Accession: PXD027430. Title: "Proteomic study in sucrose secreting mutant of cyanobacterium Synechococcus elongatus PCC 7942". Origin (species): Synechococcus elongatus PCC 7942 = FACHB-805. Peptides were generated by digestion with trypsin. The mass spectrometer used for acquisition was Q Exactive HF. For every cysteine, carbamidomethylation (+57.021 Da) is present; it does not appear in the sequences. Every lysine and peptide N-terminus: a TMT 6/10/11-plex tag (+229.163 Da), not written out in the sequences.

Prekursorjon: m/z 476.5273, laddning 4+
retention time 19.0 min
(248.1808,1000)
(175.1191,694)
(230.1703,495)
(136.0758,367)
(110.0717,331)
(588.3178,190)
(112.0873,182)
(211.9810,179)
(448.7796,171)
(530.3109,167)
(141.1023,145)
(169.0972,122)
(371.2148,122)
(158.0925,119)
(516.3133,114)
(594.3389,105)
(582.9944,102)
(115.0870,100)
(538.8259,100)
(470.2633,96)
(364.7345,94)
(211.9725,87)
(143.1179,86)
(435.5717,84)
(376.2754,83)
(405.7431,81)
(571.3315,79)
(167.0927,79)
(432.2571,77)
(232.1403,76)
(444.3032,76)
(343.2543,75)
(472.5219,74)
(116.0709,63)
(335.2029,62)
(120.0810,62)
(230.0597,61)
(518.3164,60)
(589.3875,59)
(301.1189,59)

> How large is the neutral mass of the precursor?
By the relation M = (m/z − 1.00728) × 4, M is 1902.080 Da.

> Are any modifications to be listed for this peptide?
Nope.

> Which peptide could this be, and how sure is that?
LTQRPAYQQSIGRR (prob. 0.99)

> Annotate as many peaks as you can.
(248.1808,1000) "none"
(175.1191,694) "y1"
(230.1703,495) "tag ion"
(136.0758,367) "immonium Y"
(110.0717,331) "none"
(588.3178,190) "y10(2+)"
(112.0873,182) "immonium R-NH3"
(211.9810,179) "none"
(448.7796,171) "b6(2+)"
(530.3109,167) "b7(2+)"
(141.1023,145) "none"
(169.0972,122) "none"
(371.2148,122) "y3-NH3"
(158.0925,119) "y1-NH3"
(516.3133,114) "none"
(594.3389,105) "b8(2+)"
(582.9944,102) "none"
(115.0870,100) "none"
(538.8259,100) "none"
(470.2633,96) "none"
(364.7345,94) "b4(2+)"
(211.9725,87) "none"
(143.1179,86) "none"
(435.5717,84) "none"
(376.2754,83) "none"
(405.7431,81) "none"
(571.3315,79) "y5-NH3"
(167.0927,79) "none"
(432.2571,77) "none"
(232.1403,76) "none"
(444.3032,76) "b2"
(343.2543,75) "b1"
(472.5219,74) "none"
(116.0709,63) "none"
(335.2029,62) "none"
(120.0810,62) "none"
(230.0597,61) "none"
(518.3164,60) "none"
(589.3875,59) "none"
(301.1189,59) "none"

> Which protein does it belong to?
Glutathione S-transferase (Synpcc7942_1256, Q31NT3), residues 171 to 184.

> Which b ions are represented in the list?
b1, b2, b4, b6, b7 and b8.

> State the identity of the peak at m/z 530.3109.
Peak m/z 530.3109 -> b7(2+): the first 7 residues (LTQRPAY), charge 2+.